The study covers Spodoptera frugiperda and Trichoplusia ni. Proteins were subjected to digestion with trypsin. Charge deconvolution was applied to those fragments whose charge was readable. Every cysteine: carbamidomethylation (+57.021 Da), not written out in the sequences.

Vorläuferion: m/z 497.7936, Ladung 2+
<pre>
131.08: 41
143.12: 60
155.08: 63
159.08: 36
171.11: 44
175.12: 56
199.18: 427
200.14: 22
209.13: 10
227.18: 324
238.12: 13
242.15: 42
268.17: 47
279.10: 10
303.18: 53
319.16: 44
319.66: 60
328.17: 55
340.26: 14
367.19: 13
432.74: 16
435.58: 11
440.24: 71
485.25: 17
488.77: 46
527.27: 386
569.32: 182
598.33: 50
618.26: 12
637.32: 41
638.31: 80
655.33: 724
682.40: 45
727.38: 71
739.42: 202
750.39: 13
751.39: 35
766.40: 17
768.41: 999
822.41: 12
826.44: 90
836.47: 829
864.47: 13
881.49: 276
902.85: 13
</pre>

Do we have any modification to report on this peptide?
No, none to report.

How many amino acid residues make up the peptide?
8 residues long.

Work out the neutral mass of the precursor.
M = (m/z − 1.00728) × 2 = 993.573 Da.

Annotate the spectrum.
y1 (175.12); y2 (303.18); y3 (440.24); y4 (527.27); y5 (655.33); y5++ (328.17); y6 (768.41); y7 (881.49); b2 (227.18); b3 (340.26); y5-H2O (637.32); y5-NH3 (638.31); y5-H2O++ (319.16); y5-NH3++ (319.66); y6-H2O (750.39); y6-NH3 (751.39); y7-NH3 (864.47); y7-NH3++ (432.74); a2 (199.18); int. IQ (242.15)

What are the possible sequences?
LLIQSHQR, 99%

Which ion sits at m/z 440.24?
That's y3 at m/z 440.24, in other words the last 3 residues (HQR), charge 1+.